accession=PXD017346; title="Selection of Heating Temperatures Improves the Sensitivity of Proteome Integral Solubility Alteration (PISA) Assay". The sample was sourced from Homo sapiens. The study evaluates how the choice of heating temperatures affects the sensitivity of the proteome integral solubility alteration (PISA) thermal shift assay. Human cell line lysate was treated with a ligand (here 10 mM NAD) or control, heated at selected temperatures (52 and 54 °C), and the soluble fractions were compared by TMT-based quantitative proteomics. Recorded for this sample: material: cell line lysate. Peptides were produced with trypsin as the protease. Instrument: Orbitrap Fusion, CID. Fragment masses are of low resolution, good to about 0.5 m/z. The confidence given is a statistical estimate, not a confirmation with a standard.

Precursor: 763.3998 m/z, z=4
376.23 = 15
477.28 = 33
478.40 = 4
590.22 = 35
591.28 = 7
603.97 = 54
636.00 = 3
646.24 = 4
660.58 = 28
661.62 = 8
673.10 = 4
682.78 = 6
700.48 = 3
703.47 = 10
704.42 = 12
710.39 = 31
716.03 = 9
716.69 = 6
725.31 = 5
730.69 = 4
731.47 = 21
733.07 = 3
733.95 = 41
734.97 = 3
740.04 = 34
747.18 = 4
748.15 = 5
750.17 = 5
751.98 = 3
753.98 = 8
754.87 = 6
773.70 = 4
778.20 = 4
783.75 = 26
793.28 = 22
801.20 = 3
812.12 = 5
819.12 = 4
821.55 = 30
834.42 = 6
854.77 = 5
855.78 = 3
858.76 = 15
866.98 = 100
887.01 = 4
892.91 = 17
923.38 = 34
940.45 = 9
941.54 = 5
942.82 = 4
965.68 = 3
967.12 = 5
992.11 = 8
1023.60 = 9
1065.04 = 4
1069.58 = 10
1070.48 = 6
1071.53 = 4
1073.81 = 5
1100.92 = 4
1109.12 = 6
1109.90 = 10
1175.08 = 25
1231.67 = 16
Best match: [+229.1629]-VMYMGEEHLFSVEQITAMLLTK[+229.1629] with a sodium ion in place of a proton (+21.982 Da); the site is not settled
Match probability: 90%
Protein: Heat shock protein 105 kDa (HSPH1, Q92598) | Position in protein: 103-124
Peak assignments:
ion	m/z
y1	376.23
y2	477.28
y3	590.22
y4	703.47
y5	834.42
y13 2+	866.98
y14 2+	923.38
y16 3+	704.42
b6	940.45
b7	1069.58
b8 2+	603.97
b9 2+	660.58
b10 2+	733.95
b17 2+	1109.12
b5-H2O or y12 2+	793.28
y2 isotope	478.40
y3 isotope	591.28
b6 isotope	941.54
b7 isotope	1070.48